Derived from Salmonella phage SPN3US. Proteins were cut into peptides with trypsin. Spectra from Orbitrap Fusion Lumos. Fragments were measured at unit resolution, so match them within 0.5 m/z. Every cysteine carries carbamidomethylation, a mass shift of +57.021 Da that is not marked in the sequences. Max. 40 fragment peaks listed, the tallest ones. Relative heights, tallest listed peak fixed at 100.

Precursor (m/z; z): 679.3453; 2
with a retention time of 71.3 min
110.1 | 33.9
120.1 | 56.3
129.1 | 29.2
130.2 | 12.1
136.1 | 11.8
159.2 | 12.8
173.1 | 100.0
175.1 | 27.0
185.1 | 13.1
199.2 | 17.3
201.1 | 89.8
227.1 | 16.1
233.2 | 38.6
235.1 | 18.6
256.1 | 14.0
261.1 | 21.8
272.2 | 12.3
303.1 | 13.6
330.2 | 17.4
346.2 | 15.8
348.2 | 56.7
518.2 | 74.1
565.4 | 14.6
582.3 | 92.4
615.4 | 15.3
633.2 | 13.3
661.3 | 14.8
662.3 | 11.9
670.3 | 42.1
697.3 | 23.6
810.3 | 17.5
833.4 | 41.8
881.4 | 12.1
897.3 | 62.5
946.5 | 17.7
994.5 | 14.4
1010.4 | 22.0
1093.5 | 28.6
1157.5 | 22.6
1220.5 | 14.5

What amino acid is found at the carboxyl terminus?
R, that is, arginine.

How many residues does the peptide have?
Number of residues: 11.

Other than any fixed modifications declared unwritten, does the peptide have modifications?
Yes, record oxidation on M10.

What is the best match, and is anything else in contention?
TVFLSLDPYM[+15.9949]R
ID confidence: 99%
Other possibilities: n/a

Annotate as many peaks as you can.
175.1 → y1 +R
582.3 → y4 +PYM[+15.9949]
697.3 → y5 +D
810.3 → y6 +L
897.3 → y7 +S
1010.4 → y8 +L
1157.5 → y9 +F
201.1 → b2 +TV
348.2 → b3 +F
661.3 → b6 +LSL
330.2 → b3-H2O
173.1 → a2
670.3 → precursor-H2O(2+)
120.1 → imm(F)
136.1 → imm(Y)

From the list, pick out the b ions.
b2, b3 and b6.

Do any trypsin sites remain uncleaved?
Count: 0.

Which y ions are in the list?
y1, y4, y5, y6, y7, y8 and y9.